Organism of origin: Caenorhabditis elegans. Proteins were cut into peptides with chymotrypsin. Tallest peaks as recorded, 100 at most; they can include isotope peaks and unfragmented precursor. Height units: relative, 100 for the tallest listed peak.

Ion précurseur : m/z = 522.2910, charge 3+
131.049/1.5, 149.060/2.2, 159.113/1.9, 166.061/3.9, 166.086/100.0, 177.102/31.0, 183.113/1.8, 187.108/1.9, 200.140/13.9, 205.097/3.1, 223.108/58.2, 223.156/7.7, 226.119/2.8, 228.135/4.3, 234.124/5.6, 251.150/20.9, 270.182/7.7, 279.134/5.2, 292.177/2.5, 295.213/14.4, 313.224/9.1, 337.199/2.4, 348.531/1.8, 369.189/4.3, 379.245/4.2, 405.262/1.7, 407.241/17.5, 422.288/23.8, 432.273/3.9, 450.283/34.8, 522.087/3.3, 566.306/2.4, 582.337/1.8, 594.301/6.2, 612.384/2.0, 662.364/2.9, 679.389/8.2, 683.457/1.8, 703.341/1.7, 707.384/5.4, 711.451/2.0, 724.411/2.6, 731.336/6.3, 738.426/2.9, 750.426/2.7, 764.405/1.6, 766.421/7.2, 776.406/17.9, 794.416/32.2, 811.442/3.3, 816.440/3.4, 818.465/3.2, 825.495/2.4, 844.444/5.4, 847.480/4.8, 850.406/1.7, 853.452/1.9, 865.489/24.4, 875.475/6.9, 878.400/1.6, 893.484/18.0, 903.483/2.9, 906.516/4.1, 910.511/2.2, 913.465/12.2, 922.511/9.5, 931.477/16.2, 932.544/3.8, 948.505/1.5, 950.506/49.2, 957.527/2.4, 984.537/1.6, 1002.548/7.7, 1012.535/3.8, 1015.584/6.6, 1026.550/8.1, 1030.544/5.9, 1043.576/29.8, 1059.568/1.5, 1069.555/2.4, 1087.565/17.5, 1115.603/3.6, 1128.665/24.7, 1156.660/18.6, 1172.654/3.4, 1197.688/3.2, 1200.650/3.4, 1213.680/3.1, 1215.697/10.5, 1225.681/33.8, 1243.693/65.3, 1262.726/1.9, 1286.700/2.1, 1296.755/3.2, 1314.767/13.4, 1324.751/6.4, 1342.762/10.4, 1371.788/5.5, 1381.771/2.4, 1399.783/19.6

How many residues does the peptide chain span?
It contains 14 residues.

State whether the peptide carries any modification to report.
No.

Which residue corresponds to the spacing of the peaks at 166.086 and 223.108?
The interval measures 57.022 and matches glycine (G), residue mass 57.021.

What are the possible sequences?
AKLHPDRPQISVGF, 99%

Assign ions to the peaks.
166.09 (y1), 223.11 (y2), 200.14 (b2), 313.22 (b3), 450.28 (b4), 662.36 (b6), 818.47 (b7), 1043.58 (b9), 1156.66 (b10), 1243.69 (b11), 1342.76 (b12), 1399.78 (b13), 205.10 (y2-18), 183.11 (b2-17), 295.21 (b3-18), 432.27 (b4-18), 1026.55 (b9-17), 1225.68 (b11-18), 1324.75 (b12-18), 1381.77 (b13-18), 422.29 (a4), 1015.58 (a9), 1128.67 (a10), 1215.70 (a11), 1314.77 (a12), 1371.79 (a13), 159.11 (internal SV-28), 187.11 (internal SV), 223.16 (internal LH-28), 226.12 (internal PQ), 251.15 (internal LH), 369.19 (internal PDR), 379.25 (internal KLH), 594.30 (internal PDRPQ), 707.38 (internal PDRPQI)

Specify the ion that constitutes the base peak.
The identity of the m/z 166.086 peak is y1: the last residue (F), charge 1+.

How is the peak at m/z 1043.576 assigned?
m/z 1043.576 is b9: the first 9 residues (AKLHPDRPQ), charge 1+.

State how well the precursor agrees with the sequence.
The calculated m/z equals 522.2913; accordingly, the error equals -0.6 ppm.